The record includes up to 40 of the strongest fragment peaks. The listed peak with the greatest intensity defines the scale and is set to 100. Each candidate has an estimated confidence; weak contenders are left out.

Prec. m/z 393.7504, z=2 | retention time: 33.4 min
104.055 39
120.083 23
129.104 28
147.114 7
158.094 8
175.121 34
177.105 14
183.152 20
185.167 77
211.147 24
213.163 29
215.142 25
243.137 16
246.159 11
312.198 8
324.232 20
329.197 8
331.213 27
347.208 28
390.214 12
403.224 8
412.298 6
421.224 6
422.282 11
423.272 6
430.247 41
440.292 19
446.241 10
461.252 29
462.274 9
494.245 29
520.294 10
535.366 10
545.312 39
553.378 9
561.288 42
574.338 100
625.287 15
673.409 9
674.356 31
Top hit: LVLATNR 98%
Modifications: none
Molecular formula: C34H63N11O10
Calculated monoisotopic mass: 785.4759 Da
Precursor error: +13.1 ppm
Explained intensity: 33%
Cleavages seen: 5 of 6
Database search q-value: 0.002
Protein: Large ribosomal subunit protein uL2 (rplB, A0AB35G078)
Stretches of unproven order: T5-N6
Fragment matches: 175.12 -> y1 | 390.21 -> y3 | 461.25 -> y4 | 574.34 -> y5 | 673.41 -> y6 | 213.16 -> b2 | 158.09 -> y1-NH3 | 185.17 -> a2

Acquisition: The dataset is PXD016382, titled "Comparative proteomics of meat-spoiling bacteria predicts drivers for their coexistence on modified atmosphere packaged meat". The sample: material: bacterial cells; medium: meat simulation medium; time: exponential growth phase. The peptides come from proteins digested with trypsin. Setup: Q Exactive HF-X, HCD.